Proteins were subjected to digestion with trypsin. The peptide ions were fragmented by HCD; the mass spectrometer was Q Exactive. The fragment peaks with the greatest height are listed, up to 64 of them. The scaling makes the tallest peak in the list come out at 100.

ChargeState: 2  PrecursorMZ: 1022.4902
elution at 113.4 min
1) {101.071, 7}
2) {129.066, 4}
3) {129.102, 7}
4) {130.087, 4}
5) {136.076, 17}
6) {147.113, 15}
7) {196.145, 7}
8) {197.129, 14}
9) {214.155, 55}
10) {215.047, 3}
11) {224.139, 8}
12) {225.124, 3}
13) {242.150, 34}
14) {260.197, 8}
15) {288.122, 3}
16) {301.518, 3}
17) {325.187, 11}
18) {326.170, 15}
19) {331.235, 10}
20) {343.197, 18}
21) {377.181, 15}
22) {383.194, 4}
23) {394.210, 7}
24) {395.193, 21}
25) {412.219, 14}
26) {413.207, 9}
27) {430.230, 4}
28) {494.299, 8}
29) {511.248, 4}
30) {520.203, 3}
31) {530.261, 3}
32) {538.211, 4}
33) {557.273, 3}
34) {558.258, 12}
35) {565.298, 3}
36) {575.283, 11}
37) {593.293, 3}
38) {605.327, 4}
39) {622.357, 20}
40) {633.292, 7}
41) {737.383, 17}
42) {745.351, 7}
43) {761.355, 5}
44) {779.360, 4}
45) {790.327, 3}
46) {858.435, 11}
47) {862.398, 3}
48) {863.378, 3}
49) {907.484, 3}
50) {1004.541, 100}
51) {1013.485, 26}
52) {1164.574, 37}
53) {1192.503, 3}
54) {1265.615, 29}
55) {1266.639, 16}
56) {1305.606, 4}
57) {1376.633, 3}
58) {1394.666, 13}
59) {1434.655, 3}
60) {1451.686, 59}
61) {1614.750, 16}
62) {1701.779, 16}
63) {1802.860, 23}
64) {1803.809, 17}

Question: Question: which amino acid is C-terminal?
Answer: That is lysine (K).

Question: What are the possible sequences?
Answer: QITSYGETC[Carbamidomethyl]PGLDQYAIK
Conf.: 0.99

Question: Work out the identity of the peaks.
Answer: a1 (101.07) | y1-H2O (129.10) | y1-NH3 (130.09) | immonium Y (136.08) | y1 (147.11) | a2 (214.16) | b2-H2O (224.14) | b2-NH3 (225.12) | b2 (242.15) | y2 (260.20) | GET internal (288.12) | b3-H2O (325.19) | b3-NH3 (326.17) | y3 (331.24) | b3 (343.20) | PGLD internal (383.19) | b4-H2O (412.22) | b4-NH3 (413.21) | b4 (430.23) | y4 (494.30) | PGLDQ internal (511.25) | a5 (565.30) | b5-H2O (575.28) | b5 (593.29) | y5-NH3 (605.33) | y5 (622.36) | b6-NH3 (633.29) | y6 (737.38) | b7 (779.36) | b8-H2O (862.40) | b8-NH3 (863.38) | y8 (907.48) | y9 (1004.54) | precursor-H2O^2 (1013.49) | y10 (1164.57) | y11 (1265.62) | y12 (1394.67) | y13-NH3 (1434.66) | y13 (1451.69) | y14 (1614.75) | y15 (1701.78)

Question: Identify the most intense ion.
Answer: The peak at m/z 1004.541 comes from y9, that is, the last 9 residues (PGLDQYAIK), charge 1+.

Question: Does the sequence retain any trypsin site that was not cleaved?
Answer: It has none.

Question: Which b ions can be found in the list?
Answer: b2, b3, b4, b5 and b7.

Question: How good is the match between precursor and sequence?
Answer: +1.9 ppm, based on a calculated m/z of 1022.4882.